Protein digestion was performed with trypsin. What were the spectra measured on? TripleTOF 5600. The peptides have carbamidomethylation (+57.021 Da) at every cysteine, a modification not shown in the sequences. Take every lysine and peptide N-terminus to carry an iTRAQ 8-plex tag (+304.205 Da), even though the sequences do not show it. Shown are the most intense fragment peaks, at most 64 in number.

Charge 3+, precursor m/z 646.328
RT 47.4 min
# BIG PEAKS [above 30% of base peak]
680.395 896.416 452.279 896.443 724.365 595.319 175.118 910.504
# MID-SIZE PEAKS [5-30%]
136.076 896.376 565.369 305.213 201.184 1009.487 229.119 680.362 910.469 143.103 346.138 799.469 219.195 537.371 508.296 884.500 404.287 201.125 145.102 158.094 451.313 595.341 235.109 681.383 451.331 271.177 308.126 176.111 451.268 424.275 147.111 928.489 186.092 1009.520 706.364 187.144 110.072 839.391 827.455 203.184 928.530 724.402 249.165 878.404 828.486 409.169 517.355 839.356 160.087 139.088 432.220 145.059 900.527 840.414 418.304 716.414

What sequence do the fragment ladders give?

Precursor: m/z 646.328; charge: 3+; neutral mass: 1935.962 Da.

From the C-terminus, the y series, with water plus one proton (19.018) as its origin:
y1 175.118: +156.100 = R
y3 451.268: +276.150 = a gap consistent with L/I + Y
y4 508.296: +57.028 = G
y5 595.319: +87.023 = S
y6 724.365: +129.046 = E
y7 839.391: +115.026 = D
y8 896.416: +57.025 = G
y9 1009.487: +113.071 = L/I
Mass difference, last y ion to MH+: 927.48 = a stretch of undetermined residues

Series: b; read from: N-terminus; start: a proton (1.007):
b1 452.279: +451.272 = F with the terminal +304.21
b2 565.369: +113.090 = L/I
b3 680.395: +115.026 = D
b4 827.455: +147.060 = F

The complement of y 1009.487 lies 101.03 from b 827.455: T

So far the sequence reads FLDFTLGDESG{276.150}R, with masses in place of the unread parts. I and L are not distinguished.

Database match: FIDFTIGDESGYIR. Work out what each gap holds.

276.150 = YI (calculated 276.147)
Its calculated mass is 1935.988 Da, and the precursor gives 1935.962.

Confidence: almost certain
Peaks accounted for:
immonium Y	136.076
y1-NH3	158.094
y1	175.118
int. ID-CO	201.125
int. ID	229.119
y2-NH3	271.177
whole tag	305.213
int. SGY	308.126
y3	451.268
b1	452.279
y4	508.296
a2	537.371
b2	565.369
y5	595.319
b3	680.395
y6-H2O	706.364
y6	724.365
a4	799.469
b4	827.455
y7	839.391
y8-H2O	878.404
y8	896.416
b5-H2O	910.504
y9	1009.487